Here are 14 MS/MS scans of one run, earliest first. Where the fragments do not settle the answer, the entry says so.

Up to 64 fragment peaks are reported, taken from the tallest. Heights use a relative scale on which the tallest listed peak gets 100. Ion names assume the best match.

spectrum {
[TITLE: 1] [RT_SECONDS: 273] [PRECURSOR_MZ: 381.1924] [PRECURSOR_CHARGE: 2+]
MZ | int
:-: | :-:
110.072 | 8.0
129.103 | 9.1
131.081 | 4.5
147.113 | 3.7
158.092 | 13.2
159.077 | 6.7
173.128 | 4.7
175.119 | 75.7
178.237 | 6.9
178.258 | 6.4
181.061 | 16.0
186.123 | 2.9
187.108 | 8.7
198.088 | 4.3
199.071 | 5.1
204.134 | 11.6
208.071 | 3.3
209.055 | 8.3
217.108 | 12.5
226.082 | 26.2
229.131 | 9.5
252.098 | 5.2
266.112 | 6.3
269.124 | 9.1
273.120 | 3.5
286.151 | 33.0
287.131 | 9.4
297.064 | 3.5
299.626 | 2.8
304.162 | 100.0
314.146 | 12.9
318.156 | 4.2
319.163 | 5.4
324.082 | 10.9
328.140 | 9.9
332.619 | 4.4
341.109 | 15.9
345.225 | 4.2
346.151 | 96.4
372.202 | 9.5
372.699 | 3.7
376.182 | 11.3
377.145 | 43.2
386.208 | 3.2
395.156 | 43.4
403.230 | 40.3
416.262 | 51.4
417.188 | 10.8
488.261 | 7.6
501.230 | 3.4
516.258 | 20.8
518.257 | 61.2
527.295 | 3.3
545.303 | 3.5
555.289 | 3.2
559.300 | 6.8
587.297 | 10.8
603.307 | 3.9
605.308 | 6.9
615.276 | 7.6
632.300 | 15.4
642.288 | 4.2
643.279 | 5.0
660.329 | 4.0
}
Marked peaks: 147.113 (y1 +K), 204.134 (y2 +G), 319.163 (y3 +D), 376.182 (y4 +G), 603.307 (y6 +NI), 660.329 (y7 +G), 159.077 (b2 +TG), 273.120 (b3 +N), 386.208 (b4 +I), 615.276 (b7 +GDG), 129.103 (y1-H2O), 186.123 (y2-H2O), 187.108 (y2-NH3), 131.081 (a2)
Candidates, best first:
1. TGNIGDGK (90%)
Calculated mass: 760.3715 Da | Explained intensity: 9% | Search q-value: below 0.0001

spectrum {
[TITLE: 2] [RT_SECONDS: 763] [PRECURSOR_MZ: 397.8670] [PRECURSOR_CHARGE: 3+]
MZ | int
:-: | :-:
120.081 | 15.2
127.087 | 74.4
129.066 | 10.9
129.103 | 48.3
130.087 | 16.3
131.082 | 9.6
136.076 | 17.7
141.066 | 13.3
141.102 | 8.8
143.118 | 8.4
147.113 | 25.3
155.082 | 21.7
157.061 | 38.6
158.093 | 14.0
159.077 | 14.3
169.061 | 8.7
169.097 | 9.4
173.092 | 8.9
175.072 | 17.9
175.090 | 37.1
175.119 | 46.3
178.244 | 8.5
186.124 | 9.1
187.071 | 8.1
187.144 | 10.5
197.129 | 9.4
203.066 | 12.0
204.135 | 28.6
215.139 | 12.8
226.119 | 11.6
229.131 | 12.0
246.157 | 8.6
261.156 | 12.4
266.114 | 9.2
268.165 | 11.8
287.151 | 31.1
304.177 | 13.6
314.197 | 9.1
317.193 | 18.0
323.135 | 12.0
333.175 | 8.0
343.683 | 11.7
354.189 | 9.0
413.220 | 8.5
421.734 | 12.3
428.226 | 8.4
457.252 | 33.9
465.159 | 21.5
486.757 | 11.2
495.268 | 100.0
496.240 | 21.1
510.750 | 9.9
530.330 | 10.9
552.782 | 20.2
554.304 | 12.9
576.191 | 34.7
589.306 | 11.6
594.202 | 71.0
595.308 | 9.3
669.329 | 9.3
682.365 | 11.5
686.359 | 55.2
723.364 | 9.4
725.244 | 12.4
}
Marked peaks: 175.119 (y1 +R), 246.157 (y2 +A), 317.193 (y3 +A), 589.306 (y6 +GSQ), 686.359 (y7 +P), 343.683 (y7++), 421.734 (y8++ +R), 495.268 (y9++ +F), 552.782 (y10++ +D), 203.066 (b2 +SD), 158.093 (y1-NH3), 229.131 (y2-NH3), 428.226 (y4-NH3), 669.329 (y7-NH3), 413.220 (y8-NH3++), 486.757 (y9-NH3++), 175.072 (a2), 120.081 (immonium F)
Candidates, best first:
1. SDFRPGSQAAR (99%)
Calculated mass: 1190.5792 Da | Explained intensity: 32% | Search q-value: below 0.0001
Probable second peptide in the scan: AGAVYEGK [z=2] - 129.066 (b2), 147.113 (y1), 204.135 (y2), 333.175 (y3), 496.240 (y4), 595.308 (y5), 723.364 (y7)

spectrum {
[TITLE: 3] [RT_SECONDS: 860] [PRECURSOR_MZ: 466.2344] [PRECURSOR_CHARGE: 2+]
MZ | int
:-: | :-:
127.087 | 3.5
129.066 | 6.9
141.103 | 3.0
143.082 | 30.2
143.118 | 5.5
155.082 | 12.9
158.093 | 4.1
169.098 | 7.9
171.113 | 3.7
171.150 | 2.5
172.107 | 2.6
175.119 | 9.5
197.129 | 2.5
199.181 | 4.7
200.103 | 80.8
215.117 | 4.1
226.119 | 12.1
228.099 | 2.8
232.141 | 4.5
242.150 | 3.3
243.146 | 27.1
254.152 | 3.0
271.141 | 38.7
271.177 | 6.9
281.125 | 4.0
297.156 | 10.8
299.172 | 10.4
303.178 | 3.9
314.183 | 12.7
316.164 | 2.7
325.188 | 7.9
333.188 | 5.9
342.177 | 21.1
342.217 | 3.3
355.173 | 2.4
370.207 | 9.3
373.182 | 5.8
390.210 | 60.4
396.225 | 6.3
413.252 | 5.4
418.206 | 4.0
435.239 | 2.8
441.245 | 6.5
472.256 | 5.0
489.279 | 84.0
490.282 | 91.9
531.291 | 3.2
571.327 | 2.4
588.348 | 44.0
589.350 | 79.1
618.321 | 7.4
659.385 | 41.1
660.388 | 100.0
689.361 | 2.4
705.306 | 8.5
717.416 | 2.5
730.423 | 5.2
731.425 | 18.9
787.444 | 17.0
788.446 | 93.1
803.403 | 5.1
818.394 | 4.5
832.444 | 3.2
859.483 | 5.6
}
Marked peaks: 175.119 (y1 +R), 232.141 (y2 +G), 303.178 (y3 +A), 418.206 (y4 +D), 531.291 (y5 +L), 618.321 (y6 +S), 689.361 (y7 +A), 803.403 (y9 +GG), 129.066 (b2 +GA), 215.117 (y2-NH3), 158.093 (a3)
Candidates, best first:
1. GAGGASLDAGR (90%)
Calculated mass: 930.4519 Da | Explained intensity: 5% | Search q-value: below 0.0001
Probable second peptide in the scan: AAGAAVVGTGR [z=2] - 143.082 (b2), 200.103 (b3), 271.141 (b4), 333.188 (y3), 342.177 (b5), 390.210 (y4), 441.245 (b6), 489.279 (y5), 588.348 (y6), 659.385 (y7), 730.423 (y8), 787.444 (y9)

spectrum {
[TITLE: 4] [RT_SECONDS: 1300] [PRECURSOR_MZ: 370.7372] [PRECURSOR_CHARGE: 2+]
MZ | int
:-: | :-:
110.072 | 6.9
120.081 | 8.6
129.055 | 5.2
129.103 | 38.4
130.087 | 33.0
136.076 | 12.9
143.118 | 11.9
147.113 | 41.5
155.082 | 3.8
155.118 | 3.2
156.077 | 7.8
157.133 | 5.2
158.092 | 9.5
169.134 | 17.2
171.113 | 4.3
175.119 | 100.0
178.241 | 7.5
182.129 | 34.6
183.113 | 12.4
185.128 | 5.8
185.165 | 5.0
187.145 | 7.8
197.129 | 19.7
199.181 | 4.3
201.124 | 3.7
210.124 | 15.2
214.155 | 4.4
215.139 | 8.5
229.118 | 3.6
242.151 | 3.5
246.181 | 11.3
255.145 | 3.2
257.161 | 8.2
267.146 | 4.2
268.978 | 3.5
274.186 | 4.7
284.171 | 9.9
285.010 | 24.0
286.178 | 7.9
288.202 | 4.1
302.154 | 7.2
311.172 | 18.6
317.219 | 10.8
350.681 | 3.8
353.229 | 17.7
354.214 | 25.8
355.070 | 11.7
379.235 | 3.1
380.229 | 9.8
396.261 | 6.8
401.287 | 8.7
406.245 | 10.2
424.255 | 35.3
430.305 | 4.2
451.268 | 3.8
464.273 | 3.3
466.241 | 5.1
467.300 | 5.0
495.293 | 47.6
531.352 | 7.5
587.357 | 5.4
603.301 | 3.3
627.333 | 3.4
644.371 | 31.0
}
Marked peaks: 147.113 (y1 +K), 317.219 (y3 +VA), 430.305 (y4 +I), 311.172 (b4), 424.255 (b5 +I), 129.103 (y1-H2O), 130.087 (y1-NH3), 201.124 (y2-NH3), 406.245 (b5-H2O), 396.261 (a5)
Candidates, best first:
1. APAAIVAK (90%)
Calculated mass: 739.4592 Da | Explained intensity: 25% | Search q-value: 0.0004

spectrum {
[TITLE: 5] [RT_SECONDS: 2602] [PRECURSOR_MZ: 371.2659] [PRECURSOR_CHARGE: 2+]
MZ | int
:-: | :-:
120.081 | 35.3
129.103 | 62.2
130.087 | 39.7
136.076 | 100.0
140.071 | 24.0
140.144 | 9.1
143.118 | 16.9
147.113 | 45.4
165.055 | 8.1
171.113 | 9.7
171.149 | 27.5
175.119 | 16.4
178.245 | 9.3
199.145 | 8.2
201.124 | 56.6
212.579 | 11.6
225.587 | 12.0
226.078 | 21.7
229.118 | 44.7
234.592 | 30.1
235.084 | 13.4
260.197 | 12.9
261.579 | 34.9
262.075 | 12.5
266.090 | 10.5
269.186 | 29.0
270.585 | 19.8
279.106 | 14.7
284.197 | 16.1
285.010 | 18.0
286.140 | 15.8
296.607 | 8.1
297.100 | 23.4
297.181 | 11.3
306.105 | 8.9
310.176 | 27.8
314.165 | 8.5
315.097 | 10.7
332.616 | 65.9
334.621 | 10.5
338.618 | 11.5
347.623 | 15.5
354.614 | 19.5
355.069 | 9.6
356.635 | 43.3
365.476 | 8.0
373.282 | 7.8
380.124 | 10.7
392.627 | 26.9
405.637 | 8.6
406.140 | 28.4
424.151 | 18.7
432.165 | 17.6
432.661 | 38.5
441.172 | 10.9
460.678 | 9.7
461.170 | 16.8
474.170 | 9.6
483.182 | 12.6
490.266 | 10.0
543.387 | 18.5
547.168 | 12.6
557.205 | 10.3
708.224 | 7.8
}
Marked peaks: 147.113 (y1 +K), 260.197 (y2 +L), 373.282 (y3 +L), 543.387 (y5 +VA), 199.145 (b2 +VV), 129.103 (y1-H2O), 130.087 (y1-NH3), 171.149 (a2)
Candidates, best first:
1. VVVALLK (90%)
Calculated mass: 740.5160 Da | Explained intensity: 17% | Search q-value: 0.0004

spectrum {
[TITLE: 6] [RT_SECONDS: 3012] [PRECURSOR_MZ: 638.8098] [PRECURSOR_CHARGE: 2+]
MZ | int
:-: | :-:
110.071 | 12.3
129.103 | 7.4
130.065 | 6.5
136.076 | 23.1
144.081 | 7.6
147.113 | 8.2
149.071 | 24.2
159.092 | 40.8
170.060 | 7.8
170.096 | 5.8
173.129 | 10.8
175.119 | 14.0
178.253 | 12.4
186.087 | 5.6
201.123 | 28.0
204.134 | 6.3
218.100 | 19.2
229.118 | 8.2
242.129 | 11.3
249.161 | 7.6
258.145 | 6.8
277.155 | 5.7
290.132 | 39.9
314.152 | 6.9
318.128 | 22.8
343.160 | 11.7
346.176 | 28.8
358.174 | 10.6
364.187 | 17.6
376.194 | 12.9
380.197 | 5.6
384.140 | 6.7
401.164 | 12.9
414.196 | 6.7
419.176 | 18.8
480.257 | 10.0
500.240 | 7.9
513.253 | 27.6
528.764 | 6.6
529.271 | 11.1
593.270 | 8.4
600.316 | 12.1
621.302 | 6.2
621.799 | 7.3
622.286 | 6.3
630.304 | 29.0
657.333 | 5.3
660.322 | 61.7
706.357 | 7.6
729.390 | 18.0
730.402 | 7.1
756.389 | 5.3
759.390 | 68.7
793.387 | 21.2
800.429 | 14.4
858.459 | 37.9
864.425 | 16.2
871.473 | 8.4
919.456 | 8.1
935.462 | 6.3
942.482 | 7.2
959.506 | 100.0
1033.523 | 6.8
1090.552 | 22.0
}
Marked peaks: 147.113 (y1 +K), 657.333 (y5), 756.389 (y6 +V), 919.456 (y7 +Y), 528.764 (y8++ +H), 129.103 (y1-H2O), 258.145 (y2-H2O), 110.071 (immonium H), 136.076 (immonium Y)
Candidates, best first:
1. YGHYVFFSEK (90%)
Calculated mass: 1275.5924 Da | Explained intensity: 8% | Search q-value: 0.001
Probable second peptide in the scan: DLNAASIEAAM[Oxidation]R [z=2] - 175.119 (y1), 229.118 (b2), 343.160 (b3), 593.270 (y5), 706.357 (y6), 793.387 (y7), 864.425 (y8), 935.462 (y9)

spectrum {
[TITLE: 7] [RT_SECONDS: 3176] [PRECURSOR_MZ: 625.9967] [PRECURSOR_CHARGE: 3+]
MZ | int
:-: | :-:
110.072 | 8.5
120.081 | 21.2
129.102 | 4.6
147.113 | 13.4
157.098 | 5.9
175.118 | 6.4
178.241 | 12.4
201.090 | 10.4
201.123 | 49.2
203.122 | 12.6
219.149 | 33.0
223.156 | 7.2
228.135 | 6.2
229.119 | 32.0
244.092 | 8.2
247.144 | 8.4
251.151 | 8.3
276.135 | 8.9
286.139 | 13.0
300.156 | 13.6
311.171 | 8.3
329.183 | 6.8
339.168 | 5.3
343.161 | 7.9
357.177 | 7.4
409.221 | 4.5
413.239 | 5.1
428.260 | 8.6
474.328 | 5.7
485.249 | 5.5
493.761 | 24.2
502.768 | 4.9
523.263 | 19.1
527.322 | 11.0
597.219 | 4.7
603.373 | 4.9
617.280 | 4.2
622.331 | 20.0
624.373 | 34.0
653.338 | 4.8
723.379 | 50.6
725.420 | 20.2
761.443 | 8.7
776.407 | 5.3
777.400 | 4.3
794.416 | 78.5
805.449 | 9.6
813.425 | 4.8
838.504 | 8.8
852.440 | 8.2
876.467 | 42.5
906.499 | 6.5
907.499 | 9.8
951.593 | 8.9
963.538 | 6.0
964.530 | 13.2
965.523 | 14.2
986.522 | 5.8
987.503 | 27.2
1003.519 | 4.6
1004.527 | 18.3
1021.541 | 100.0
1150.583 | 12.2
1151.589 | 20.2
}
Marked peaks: 175.118 (y1 +R), 906.499 (y8), 963.538 (y9 +G), 813.425 (y15++), 251.151 (b2 +HL), 223.156 (a2), 110.072 (immonium H), 120.081 (immonium F)
Candidates, best first:
1. HLEETFGVGPHTISVPR (60%)
Probable second peptide in the scan: VEGGLATVNFSR [z=2] - 229.119 (b2), 286.139 (b3), 343.161 (b4), 409.221 (y3), 523.263 (y4), 622.331 (y5), 723.379 (y6), 794.416 (y7), 907.499 (y8), 1021.541 (y10), 1150.583 (y11)

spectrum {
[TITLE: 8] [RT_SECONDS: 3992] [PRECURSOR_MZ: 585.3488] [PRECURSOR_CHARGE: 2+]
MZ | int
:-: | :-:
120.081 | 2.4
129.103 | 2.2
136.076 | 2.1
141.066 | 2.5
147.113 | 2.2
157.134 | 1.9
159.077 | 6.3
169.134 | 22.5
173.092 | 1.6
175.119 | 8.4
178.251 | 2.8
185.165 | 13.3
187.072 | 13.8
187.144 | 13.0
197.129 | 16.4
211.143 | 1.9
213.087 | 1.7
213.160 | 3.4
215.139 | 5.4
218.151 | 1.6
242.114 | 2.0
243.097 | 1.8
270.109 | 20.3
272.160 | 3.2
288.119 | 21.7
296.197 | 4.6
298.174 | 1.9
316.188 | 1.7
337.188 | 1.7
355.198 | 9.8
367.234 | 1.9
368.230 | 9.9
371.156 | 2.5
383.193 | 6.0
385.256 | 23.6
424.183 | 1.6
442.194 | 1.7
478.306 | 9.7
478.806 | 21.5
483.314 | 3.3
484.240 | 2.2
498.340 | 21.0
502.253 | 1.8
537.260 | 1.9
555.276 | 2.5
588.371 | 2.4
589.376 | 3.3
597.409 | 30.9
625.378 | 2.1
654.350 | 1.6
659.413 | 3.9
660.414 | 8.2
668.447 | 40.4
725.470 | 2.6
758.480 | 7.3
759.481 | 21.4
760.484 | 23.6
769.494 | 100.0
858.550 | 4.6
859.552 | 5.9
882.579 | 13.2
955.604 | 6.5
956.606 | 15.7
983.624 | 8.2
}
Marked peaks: 175.119 (y1 +R), 385.256 (y3 +PI), 498.340 (y4 +I), 597.409 (y5 +V), 668.447 (y6 +A), 769.494 (y7 +T), 882.579 (y8 +I), 983.624 (y9 +T), 187.072 (b2 +GE), 288.119 (b3 +T), 502.253 (b5 +IT), 368.230 (y3-NH3), 483.314 (y9-H2O++), 270.109 (b3-H2O), 383.193 (b4-H2O), 484.240 (b5-H2O), 555.276 (b6-H2O), 654.350 (b7-H2O), 159.077 (a2), 173.092 (internal TA), 185.165 (internal VI-CO), 187.144 (internal TI-CO), 197.129 (internal TI-H2O), 211.143 (internal IP), 213.160 (internal VI), 215.139 (internal TI), 272.160 (internal TAV), 316.188 (internal TIT)
Candidates, best first:
1. GETITAVIPIR (99%)
Calculated mass: 1168.6816 Da | Explained intensity: 65% | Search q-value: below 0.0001

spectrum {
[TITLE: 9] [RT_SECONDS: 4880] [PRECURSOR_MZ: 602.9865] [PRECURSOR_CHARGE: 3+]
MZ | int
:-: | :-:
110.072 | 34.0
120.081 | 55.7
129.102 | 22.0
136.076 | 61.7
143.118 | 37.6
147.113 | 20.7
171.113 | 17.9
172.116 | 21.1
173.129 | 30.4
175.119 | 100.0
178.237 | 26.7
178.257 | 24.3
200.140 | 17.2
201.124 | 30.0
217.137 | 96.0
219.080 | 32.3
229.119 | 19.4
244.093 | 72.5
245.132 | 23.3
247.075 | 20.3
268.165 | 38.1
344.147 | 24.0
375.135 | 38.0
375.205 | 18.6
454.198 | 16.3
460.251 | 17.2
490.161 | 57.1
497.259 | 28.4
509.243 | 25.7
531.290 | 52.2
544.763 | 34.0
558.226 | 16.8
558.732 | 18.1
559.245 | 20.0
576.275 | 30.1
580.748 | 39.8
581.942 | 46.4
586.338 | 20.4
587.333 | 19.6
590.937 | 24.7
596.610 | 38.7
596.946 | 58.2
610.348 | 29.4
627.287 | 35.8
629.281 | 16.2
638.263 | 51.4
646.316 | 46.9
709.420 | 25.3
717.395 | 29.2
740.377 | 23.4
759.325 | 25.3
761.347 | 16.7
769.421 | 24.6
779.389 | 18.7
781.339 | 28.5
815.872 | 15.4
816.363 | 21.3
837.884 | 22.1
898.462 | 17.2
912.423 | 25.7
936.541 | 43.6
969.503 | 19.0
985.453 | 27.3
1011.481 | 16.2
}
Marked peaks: 175.119 (y1 +R), 497.259 (y4 +HQG), 610.348 (y5 +L), 709.420 (y6 +V), 936.541 (y9 +GGI), 627.287 (b5), 740.377 (b6 +L), 985.453 (b9 +MGG), 460.251 (y9-NH3++), 779.389 (b14-H2O++), 110.072 (immonium H), 120.081 (immonium F)
Candidates, best first:
1. HFDVQLMGGIVLHQGR (99%)
Calculated mass: 1805.9359 Da | Explained intensity: 22% | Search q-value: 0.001

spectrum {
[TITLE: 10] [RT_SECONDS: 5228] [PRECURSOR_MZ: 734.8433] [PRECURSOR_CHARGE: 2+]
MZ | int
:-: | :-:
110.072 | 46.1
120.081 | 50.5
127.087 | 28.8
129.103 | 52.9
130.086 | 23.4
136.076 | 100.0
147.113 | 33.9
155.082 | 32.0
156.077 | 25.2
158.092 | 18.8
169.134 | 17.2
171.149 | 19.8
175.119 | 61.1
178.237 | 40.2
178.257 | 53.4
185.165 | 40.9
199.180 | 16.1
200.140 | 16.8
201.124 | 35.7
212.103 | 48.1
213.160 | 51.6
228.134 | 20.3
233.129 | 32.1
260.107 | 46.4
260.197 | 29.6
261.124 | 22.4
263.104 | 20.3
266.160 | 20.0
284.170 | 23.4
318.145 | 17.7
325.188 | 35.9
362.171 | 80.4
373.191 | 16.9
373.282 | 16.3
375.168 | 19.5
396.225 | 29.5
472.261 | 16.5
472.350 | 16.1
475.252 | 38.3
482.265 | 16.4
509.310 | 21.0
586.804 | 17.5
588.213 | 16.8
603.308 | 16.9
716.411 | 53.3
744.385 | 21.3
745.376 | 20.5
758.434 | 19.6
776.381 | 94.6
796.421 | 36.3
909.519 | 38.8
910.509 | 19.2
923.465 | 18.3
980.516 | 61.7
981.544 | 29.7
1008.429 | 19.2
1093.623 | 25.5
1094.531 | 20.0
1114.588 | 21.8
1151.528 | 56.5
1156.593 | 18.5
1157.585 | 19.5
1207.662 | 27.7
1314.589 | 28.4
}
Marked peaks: 175.119 (y1 +R), 776.381 (y6), 923.465 (y7 +F), 1094.531 (y9 +NG), 1151.528 (y10 +G), 1314.589 (y11 +Y), 155.082 (b2 +GP), 318.145 (b3 +Y), 375.168 (b4 +G), 158.092 (y1-NH3), 127.087 (a2), 120.081 (immonium F), 136.076 (immonium Y)
Candidates, best first:
1. GPYGNGFPLEMMR (99%)
Calculated mass: 1467.6639 Da | Explained intensity: 27% | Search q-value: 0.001

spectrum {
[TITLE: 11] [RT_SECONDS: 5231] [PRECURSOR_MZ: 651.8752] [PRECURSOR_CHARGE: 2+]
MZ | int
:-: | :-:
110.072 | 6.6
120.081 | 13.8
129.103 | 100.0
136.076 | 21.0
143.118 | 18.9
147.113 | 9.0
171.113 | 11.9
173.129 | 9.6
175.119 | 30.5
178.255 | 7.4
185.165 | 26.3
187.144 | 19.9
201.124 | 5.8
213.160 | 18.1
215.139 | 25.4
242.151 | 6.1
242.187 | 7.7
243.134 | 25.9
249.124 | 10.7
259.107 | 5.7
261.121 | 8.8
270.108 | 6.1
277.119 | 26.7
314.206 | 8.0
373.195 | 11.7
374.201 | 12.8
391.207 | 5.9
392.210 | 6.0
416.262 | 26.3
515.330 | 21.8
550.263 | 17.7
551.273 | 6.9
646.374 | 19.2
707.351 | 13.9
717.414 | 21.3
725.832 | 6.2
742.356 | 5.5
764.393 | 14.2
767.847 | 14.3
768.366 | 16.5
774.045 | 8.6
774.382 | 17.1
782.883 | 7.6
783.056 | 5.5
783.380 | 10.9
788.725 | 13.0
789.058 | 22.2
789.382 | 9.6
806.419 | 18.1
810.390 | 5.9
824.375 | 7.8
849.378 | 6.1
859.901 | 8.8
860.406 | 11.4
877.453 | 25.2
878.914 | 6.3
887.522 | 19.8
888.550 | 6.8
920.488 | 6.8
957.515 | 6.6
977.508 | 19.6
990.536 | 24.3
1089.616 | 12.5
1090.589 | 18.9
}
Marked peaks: 175.119 (y1 +R), 550.263 (y4 +PYD), 764.393 (y6 +TI), 920.488 (y8 +GV), 977.508 (y9 +G), 1090.589 (y10 +L), 213.160 (b2 +LV), 185.165 (a2), 136.076 (immonium Y)
Candidates, best first:
1. LVLGGVTIPYDR (99%)
Calculated mass: 1301.7343 Da | Explained intensity: 18% | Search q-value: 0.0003

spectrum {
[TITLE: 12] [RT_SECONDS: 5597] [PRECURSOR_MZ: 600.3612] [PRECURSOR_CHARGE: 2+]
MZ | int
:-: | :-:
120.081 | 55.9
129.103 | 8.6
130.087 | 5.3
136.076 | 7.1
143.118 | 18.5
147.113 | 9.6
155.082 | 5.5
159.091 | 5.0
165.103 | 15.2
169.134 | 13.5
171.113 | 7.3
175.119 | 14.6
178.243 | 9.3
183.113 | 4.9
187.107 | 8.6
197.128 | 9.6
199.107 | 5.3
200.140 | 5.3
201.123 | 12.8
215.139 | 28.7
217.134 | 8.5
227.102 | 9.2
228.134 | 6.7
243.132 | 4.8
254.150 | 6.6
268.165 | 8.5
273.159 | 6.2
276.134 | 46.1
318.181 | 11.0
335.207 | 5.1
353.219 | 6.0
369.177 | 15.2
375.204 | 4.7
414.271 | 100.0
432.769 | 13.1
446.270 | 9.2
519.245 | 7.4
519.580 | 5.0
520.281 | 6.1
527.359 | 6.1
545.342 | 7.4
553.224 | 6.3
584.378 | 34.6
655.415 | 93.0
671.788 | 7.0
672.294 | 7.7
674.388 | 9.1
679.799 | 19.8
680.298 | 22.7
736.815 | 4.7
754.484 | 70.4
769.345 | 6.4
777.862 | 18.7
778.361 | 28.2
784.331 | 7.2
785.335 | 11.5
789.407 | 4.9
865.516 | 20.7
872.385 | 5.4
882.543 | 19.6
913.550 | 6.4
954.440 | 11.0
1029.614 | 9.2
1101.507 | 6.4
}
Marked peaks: 147.113 (y1 +K), 414.271 (y4 +PGL), 527.359 (y5 +L), 584.378 (y6 +G), 655.415 (y7 +A), 754.484 (y8 +V), 882.543 (y9 +Q), 1029.614 (y10 +F), 171.113 (b2 +GL), 318.181 (b3 +F), 129.103 (y1-H2O), 130.087 (y1-NH3), 865.516 (y9-NH3), 143.118 (a2), 155.082 (internal PG), 200.140 (internal QV-CO), 228.134 (internal QV), 268.165 (internal GLP), 276.134 (internal FQ), 375.204 (internal FQV), 120.081 (immonium F)
Candidates, best first:
1. GLFQVAGLPGLK (99%)
Calculated mass: 1198.7074 Da | Explained intensity: 56% | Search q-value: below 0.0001

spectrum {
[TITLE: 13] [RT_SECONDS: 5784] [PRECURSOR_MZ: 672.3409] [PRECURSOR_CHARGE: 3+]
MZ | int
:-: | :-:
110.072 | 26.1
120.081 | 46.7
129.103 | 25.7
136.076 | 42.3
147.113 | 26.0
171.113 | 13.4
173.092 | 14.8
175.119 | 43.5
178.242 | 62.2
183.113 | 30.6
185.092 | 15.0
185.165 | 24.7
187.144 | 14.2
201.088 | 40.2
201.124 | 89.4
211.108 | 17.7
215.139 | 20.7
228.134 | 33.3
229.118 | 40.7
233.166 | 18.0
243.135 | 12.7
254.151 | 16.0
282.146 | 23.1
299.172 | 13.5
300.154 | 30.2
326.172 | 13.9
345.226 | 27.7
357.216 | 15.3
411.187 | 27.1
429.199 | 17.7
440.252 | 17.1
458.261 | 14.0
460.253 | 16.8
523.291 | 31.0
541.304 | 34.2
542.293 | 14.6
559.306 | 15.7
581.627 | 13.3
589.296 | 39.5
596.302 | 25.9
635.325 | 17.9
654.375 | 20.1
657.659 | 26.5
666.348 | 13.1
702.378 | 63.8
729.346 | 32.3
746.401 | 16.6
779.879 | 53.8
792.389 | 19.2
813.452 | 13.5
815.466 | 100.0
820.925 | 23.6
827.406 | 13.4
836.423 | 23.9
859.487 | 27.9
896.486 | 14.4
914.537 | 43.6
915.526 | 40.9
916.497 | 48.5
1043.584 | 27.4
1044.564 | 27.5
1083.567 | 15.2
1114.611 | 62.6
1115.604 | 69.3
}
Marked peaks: 175.119 (y1 +R), 746.401 (y6), 859.487 (y7 +L), 1083.567 (y9 +SH), 542.293 (y9++), 635.325 (y11++ +GE), 729.346 (y13++ +GM), 779.879 (y14++ +T), 836.423 (y15++ +L), 827.406 (y15-H2O++), 326.172 (b3-H2O), 666.348 (precursor-H2O+++), 110.072 (immonium H)
Candidates, best first:
1. ETILTGMGESHLDITLER (90%)
Calculated mass: 2014.0041 Da | Explained intensity: 17% | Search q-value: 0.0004
Probable second peptide in the scan: EVAEVLLEDLGR [z=2] - 229.118 (b2), 300.154 (b3), 345.226 (y3), 429.199 (b4), 460.253 (y4), 589.296 (y5), 702.378 (y6), 815.466 (y7), 1114.611 (y10)

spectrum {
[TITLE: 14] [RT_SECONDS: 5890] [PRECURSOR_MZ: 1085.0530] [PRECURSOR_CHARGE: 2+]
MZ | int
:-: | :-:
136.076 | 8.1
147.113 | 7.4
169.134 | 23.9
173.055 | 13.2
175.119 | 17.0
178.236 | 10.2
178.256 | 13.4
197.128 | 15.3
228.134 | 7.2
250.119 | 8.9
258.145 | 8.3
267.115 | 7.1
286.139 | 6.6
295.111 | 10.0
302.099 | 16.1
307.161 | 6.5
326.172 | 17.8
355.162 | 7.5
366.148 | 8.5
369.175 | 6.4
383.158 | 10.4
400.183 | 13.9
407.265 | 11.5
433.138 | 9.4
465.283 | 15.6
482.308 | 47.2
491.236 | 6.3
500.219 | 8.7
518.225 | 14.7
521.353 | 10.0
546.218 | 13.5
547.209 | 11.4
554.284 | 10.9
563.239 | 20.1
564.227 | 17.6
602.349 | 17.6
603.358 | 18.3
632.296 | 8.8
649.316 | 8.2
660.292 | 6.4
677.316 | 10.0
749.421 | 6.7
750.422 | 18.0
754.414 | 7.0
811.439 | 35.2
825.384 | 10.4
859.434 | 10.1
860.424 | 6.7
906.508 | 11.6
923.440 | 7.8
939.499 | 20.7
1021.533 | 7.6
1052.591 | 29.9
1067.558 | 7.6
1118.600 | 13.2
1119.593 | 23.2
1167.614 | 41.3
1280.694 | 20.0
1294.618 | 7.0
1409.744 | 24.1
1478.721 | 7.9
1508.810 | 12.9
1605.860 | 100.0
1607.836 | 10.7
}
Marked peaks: 175.119 (y1 +R), 482.308 (y4 +PPL), 754.414 (y7 +GSQ), 811.439 (y8 +G), 939.499 (y9 +Q), 1052.591 (y10 +L), 1167.614 (y11 +D), 1280.694 (y12 +I), 1409.744 (y13 +E), 1508.810 (y14 +V), 1605.860 (y15 +P), 173.055 (b2 +DG), 286.139 (b3 +I), 400.183 (b4 +N), 563.239 (b5 +Y), 660.292 (b6 +P), 465.283 (y4-NH3), 383.158 (b4-NH3), 546.218 (b5-NH3), 258.145 (a3), 169.134 (internal PV-CO), 197.128 (internal PV), 228.134 (internal IN), 326.172 (internal PVE), 554.284 (internal PVEID), 136.076 (immonium Y)
Candidates, best first:
1. DGINYPVEIDLQGGSQPPLR at M+1 (90%)
Calculated mass: 2167.0909 Da | Explained intensity: 58%

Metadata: The sample material stems from Moorella thermoacetica ATCC 39073. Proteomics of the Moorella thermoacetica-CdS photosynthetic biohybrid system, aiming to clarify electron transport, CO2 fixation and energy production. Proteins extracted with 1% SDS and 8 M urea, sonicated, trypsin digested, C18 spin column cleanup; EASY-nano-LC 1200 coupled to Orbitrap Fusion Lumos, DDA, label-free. The sample: strain: ATCC 39073. Digested with trypsin. The mass spectrometer used was Orbitrap Fusion Lumos, with HCD as the fragmentation method.